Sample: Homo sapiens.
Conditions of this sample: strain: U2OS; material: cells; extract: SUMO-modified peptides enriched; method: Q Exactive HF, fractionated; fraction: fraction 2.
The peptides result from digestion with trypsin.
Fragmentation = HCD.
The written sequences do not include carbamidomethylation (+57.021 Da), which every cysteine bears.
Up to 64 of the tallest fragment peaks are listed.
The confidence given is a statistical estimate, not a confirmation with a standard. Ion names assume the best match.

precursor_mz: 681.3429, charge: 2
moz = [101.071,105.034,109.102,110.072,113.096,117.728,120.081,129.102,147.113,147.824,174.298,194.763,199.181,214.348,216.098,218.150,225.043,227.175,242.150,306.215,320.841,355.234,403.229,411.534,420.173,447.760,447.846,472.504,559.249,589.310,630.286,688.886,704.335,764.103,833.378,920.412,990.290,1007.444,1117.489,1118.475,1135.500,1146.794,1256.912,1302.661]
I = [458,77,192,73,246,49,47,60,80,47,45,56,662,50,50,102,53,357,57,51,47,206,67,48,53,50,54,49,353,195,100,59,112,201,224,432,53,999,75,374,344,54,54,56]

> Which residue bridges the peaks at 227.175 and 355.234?
Gap 128.059: glutamine (Q), residue mass 128.059.

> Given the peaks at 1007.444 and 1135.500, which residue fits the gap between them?
Taking the difference yields 128.056, in agreement with glutamine (Q), residue mass 128.059.

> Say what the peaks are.
101.071	Q immonium
129.102	y1-H2O
147.113	y1
199.181	a2
216.098	int. QS
218.150	y2
227.175	b2
242.150	int. LQ
355.234	b3
403.229	y4
559.249	y10-H2O++
589.310	y5
704.335	y6
833.378	y7
920.412	y8
1007.444	y9
1117.489	y10-H2O
1118.475	y10-NH3
1135.500	y10

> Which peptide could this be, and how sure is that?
{"LLQSSEDWNAAK": "99%"}

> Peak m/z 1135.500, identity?
The peak at m/z 1135.500 comes from y10, that is, the last 10 residues (QSSEDWNAAK), charge 1+.